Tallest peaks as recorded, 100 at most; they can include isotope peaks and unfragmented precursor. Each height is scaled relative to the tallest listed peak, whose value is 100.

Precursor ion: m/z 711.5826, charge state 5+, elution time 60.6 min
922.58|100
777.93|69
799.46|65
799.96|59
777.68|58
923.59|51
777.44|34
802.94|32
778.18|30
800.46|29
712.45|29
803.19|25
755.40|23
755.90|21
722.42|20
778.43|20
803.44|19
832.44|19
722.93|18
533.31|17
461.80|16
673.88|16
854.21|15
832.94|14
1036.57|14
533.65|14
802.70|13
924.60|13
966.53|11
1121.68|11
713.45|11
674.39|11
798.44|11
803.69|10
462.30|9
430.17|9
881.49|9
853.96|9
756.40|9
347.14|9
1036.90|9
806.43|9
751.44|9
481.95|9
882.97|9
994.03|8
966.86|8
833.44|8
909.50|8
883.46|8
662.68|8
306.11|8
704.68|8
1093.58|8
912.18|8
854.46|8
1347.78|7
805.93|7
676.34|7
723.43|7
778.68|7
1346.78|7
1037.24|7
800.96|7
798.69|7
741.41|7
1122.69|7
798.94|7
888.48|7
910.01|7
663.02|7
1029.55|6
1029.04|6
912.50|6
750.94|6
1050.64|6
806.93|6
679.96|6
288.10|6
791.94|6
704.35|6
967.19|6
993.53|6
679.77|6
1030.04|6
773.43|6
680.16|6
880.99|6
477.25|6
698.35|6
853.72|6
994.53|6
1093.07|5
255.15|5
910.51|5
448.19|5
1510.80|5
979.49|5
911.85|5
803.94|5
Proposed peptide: AAGM(ox)TPLYAGQR(me2)LPQHGYPGPPQAQPLPR(me2)QGVK
How sure: 30%
Alternative assignments: something else, 70%
Measured neutral mass: 3552.877 Da
Peak assignments: 288.10: GM(ox)T-H2O internal | 306.11: GM(ox)T internal | 347.14: b4+ | 430.17: b5-H2O+ | 448.19: b5+ | 461.80: y8++ | 462.30: y8++ M+1 | 481.95: y13+++ | 533.31: y15+++ | 533.65: y15+++ M+1 | 704.35: b20+++ | 704.68: b20+++ M+1 | 722.42: y13++ | 722.93: y13++ M+1 | 723.43: y13++ M+2 | 750.94: y14++ | 751.44: y14++ M+1 | 799.46: y15++ | 799.96: y15++ M+1 | 800.46: y15++ M+2 | 800.96: y15++ M+3 | 880.99: y16++ | 881.49: y16++ M+1 | 909.50: y17++ | 910.01: y17++ M+1 | 910.51: y17++ M+2 | 911.85: y25+++ | 922.58: y8+ | 923.59: y8+ M+1 | 1050.64: y9+ | 1121.68: y10+ | 1122.69: y10+ M+1 | 1346.78: y12+ | 1347.78: y12+ M+1

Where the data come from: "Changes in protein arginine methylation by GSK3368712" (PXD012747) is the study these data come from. Sample organism: Homo sapiens. For digestion, trypsin was used. Spectra were acquired by HCD fragmentation.